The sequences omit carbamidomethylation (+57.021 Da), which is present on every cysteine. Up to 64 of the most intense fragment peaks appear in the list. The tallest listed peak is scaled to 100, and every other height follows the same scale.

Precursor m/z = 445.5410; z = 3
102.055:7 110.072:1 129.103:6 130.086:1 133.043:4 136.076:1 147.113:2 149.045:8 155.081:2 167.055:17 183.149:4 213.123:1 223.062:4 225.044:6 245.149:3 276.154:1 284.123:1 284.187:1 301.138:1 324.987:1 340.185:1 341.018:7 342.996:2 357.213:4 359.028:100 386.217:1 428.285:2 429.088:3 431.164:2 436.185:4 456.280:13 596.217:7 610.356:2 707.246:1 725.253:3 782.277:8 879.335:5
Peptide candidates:
  KVEVPGECCEK, 99%
PTMs: only the fixed ones
Explained intensity: 31%
Backbone bonds with an ion: 8 of 10
Taxon: Homo sapiens
Order not shown by the fragments: K1-E3
Peak assignments: y1 = 147.113 | y2 = 276.154 | y3 = 436.185 | y4 = 596.217 | y5 = 725.253 | y6 = 782.277 | y7 = 879.335 | b3 = 357.213 | b4 = 456.280 | b6 = 610.356 | y1-H2O = 129.103 | y1-NH3 = 130.086 | y5-H2O = 707.246 | y7-H2O++ = 431.164 | b3-NH3 = 340.185 | a4 = 428.285 | internal PGE = 284.123 | Imm-E = 102.055 | Imm-C(cam) = 133.043

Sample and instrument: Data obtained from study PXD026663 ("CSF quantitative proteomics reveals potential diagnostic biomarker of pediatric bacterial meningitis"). The sample originates from Homo sapiens. Conditions of this sample: material: cerebrospinal fluid. The protease used was trypsin. What were the spectra measured on? Q Exactive. Peaks come from MaxQuant's processed lists, in which most multiply charged fragments are given as 1+.